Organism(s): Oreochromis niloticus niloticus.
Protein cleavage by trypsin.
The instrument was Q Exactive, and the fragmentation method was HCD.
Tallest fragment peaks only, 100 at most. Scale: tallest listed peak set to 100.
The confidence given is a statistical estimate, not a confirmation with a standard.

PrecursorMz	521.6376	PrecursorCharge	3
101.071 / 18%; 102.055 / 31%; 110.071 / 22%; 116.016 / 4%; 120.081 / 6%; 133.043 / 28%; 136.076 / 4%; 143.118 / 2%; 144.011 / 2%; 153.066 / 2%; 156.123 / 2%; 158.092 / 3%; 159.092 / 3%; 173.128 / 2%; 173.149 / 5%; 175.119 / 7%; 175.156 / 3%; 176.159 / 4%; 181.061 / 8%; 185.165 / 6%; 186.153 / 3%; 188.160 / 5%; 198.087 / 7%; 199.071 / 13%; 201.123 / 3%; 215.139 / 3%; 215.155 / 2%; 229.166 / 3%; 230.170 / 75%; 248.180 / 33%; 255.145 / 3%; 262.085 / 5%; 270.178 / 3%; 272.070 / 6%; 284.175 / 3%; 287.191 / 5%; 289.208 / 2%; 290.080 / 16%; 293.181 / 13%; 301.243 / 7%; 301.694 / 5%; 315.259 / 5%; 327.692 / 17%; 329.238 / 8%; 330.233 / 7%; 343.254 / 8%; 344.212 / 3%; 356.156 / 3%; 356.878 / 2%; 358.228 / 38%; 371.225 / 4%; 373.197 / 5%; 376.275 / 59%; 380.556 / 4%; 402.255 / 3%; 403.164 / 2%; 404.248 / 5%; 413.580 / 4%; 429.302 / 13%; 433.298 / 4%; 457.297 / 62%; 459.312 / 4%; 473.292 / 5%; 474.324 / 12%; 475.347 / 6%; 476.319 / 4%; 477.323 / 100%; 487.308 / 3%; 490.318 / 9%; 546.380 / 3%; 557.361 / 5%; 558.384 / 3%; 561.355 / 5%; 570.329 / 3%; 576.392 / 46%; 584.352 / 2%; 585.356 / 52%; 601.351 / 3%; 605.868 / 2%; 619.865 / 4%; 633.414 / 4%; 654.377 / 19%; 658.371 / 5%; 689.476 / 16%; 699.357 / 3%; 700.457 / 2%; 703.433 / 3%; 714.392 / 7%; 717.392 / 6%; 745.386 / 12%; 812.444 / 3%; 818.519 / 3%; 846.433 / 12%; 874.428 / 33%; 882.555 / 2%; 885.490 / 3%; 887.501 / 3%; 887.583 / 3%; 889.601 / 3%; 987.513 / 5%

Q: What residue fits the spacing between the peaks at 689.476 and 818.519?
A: Gap 129.043: glutamate (E), residue mass 129.043.

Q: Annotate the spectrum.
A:
- imm. Q, 101.071
- imm. E, 102.055
- imm. C(cam), 133.043
- internal VT-CO, 173.128
- internal VT, 201.123
- tag ion, 230.170
- internal C[Carbamidomethyl]E-CO, 262.085
- internal C[Carbamidomethyl]E-H2O, 272.070
- b1, 287.191
- internal C[Carbamidomethyl]E, 290.080
- a2, 330.233
- b2, 358.228
- y1, 376.275
- internal C[Carbamidomethyl]EL, 403.164
- a3, 429.302
- b3, 457.297
- y2-H2O, 459.312
- y2, 477.323
- a4, 557.361
- y3-H2O, 558.384
- y3, 576.392
- b4, 585.356
- y4, 689.476
- a5, 717.392
- b5, 745.386
- y5, 818.519
- a6, 846.433
- b6, 874.428
- b7, 987.513

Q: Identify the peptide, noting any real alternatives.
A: [TMT6plex]-GAVQC[Carbamidomethyl]ELVTK[TMT6plex] [high]

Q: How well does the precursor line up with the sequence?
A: Calculated m/z 521.6374 implies an error of +0.4 ppm.

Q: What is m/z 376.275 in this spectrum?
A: The identity of the m/z 376.275 peak is y1: the last residue (K), charge 1+.